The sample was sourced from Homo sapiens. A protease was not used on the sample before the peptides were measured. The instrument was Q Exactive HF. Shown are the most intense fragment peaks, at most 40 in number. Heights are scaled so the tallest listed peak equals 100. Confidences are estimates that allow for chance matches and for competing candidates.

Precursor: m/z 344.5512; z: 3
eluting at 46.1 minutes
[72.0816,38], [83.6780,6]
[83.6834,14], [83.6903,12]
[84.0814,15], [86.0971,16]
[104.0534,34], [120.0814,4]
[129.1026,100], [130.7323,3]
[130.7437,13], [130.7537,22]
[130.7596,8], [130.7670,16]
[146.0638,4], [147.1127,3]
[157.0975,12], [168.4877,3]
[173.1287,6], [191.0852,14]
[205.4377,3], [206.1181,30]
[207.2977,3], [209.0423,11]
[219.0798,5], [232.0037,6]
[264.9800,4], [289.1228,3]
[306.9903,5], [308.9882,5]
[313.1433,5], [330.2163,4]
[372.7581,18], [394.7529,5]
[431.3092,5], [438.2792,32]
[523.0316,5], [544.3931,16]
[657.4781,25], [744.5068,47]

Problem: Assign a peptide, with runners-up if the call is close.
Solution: GVMSLIRKK (near certain)

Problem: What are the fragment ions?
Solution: 72.08 [immonium V] | 84.08 [immonium K-17] | 86.10 [immonium L/I] | 104.05 [immonium M] | 129.10 [a2] | 147.11 [y1] | 157.10 [b2] | 191.09 [MS-28 internal] | 219.08 [MS internal] | 372.76 [y6^2] | 431.31 [y3] | 438.28 [y7^2] | 544.39 [y4] | 657.48 [y5] | 744.51 [y6]